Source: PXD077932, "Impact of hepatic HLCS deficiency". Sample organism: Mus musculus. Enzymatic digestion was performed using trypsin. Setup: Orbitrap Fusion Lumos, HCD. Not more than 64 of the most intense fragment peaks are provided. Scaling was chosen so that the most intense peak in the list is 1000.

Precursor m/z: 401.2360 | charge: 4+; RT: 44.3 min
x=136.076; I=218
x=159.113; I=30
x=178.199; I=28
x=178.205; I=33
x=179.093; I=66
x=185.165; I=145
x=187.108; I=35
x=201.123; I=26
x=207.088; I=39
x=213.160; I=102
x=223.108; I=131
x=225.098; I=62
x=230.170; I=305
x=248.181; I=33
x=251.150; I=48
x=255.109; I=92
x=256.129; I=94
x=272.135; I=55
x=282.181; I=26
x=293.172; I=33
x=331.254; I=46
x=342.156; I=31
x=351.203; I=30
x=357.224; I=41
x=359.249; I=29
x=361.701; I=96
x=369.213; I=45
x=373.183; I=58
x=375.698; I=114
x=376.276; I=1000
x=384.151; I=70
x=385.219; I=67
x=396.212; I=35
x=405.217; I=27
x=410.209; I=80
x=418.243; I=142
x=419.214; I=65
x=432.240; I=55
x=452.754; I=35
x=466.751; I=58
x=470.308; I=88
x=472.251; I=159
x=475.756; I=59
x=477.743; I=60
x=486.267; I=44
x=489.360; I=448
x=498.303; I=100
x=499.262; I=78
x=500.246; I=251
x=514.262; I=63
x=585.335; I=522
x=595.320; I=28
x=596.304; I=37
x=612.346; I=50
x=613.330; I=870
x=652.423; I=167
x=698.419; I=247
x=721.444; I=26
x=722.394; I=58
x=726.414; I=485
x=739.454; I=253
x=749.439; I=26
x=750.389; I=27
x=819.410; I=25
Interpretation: IDREVLHSYLK[+229.1629]
Posterior probability: 0.99
Runners-up: nothing close
Modifications: a TMT 6/10/11-plex tag on K11; Formula: C70[13C]4H121N18[15N]O20; Monoisotopic mass: 1600.9140 Da; Precursor error: +0.6 ppm; Explained intensity: 74%; Backbone bonds with an ion: 8 of 10; Protein: Mitochondrial-processing peptidase subunit alpha (Pmpca, Q9DC61); Protein positions: 232-242; Taxon: Mus musculus; Residues the ladder does not order: I1-R3
Peak identities: 376.276 is y1; 613.330 is b5; 585.335 is a5; 726.414 is b6; 489.360 is y2; 230.170 is whole tag; 739.454 is y4; 500.246 is internal DREV; 698.419 is a6; 136.076 is Imm-Y; 652.423 is y3; 185.165 is internal VL-CO; 213.160 is internal VL; 498.303 is internal REVL; 385.219 is b3; 514.262 is b4; 225.098 is internal HS; 475.756 is b8++; 466.751 is b8-H2O++; 432.240 is b7++; 272.135 is internal DR; 251.150 is internal LH; 486.267 is a4; 357.224 is a3; 207.088 is internal HS-H2O; 596.304 is b5-NH3; 359.249 is y1-NH3; 595.320 is b5-H2O; 721.444 is y4-H2O; 201.123 is a2